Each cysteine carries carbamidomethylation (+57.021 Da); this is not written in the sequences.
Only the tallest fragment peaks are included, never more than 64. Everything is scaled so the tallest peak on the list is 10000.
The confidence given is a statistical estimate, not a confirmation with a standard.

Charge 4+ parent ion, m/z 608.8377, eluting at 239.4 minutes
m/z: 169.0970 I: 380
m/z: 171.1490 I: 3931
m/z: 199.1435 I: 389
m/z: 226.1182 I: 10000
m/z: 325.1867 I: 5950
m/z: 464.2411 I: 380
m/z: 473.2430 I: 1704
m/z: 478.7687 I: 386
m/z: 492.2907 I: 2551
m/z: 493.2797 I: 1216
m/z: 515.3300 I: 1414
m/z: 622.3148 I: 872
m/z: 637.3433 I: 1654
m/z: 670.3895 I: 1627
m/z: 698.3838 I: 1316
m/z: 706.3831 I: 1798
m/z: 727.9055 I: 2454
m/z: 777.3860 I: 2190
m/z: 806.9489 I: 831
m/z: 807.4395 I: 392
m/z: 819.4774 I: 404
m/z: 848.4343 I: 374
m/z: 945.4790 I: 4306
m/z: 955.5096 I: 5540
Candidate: VVPQVPAESADAALKHIVDGFLR
Probability: 90%
Modified residues: none | Elemental formula: C110H178N30O32 | Intensity explained: 78% | Bond coverage: 9 of 22 | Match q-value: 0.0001 | Species: Pseudomonas putida
Marked peaks:
492.2907 → y4
706.3831 → y6
819.4774 → y7
478.7687 → y8++
670.3895 → y12++
727.9055 → y13++
806.9489 → y15++
955.5096 → y18++
637.3433 → y18+++
199.1435 → b2
807.4395 → b16++
171.1490 → a2
169.0970 → PA internal
226.1182 → PQ internal
325.1867 → VPQ internal
493.2797 → PQVPA internal
622.3148 → PQVPAE internal
Further peaks fit a co-eluting peptide: WADLVLIAPATADLMAR, charge 3, m/z 609.66; its peaks: b6 698.3838, y7 777.3860, y8 848.4343, y9 945.4790

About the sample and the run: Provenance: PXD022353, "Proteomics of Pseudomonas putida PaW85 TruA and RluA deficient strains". The sample material stems from Pseudomonas putida KT2440. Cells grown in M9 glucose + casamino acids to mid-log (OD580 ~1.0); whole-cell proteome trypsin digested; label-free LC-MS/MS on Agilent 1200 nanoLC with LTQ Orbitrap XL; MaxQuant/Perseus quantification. Experimental condition: strain: PaW85 (KT2440 isogenic); material: whole cells; genotype: rluA deletion; medium: M9 glucose + casamino acids; time: mid-log phase. Enzyme: trypsin. Data were collected on LTQ Orbitrap XL.